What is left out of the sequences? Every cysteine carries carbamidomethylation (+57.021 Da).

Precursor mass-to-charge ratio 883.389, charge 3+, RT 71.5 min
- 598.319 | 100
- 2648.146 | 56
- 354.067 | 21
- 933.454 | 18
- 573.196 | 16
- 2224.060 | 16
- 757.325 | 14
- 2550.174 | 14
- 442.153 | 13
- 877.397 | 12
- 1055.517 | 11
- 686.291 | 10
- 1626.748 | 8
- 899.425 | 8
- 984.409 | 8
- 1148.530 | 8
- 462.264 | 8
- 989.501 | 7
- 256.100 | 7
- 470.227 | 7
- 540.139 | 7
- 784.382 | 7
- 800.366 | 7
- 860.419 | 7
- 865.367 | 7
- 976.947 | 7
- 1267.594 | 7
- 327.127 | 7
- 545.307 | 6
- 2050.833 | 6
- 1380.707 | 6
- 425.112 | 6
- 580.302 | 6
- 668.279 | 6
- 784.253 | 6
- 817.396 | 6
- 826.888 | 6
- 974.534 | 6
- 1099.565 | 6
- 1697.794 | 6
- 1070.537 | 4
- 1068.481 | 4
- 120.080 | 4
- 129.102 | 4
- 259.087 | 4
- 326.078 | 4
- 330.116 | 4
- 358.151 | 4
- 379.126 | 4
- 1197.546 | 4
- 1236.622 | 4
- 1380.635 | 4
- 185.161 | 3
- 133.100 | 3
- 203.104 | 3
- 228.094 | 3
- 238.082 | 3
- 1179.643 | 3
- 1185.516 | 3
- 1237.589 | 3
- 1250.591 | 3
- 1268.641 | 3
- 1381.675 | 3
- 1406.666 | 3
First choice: S[Phospho]DAADMLAQVESNHTVVSDPPEQK
Match confidence: probable
Chemical formula: C106H171N30O45PS
Explained intensity: 58%
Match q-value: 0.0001
Order taken from the database: S1-A3, A8-N13, T15-V17, S18-D19, P20-K24
Peak labels: y5 (598.319); prec (2648.146); b3 (354.067); b6-H3PO4 (573.196); y20 (2224.060); b8-H3PO4 (757.325); b5-H3PO4 (442.153); prec-H2O^3+ (877.397); b7-H3PO4 (686.291); y18^2+ (989.501); b5 (540.139); y7 (800.366); b19-H3PO4^2+ (976.947); b4-H3PO4 (327.127); b19 (2050.833); b4 (425.112); y5-H2O (580.302); b7 (784.253); y10 (1099.565); y1-H2O (129.102); a3 (326.078); y11 (1236.622)

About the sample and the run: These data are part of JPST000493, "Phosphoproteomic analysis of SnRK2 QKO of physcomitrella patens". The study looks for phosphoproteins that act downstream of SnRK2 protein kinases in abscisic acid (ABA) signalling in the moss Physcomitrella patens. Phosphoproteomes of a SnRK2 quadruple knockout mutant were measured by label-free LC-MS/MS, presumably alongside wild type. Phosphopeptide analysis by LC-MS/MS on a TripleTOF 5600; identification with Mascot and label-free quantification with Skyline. Sample conditions: organism: Physcomitrella patens. Digest: trypsin. Instrument | TripleTOF 5600.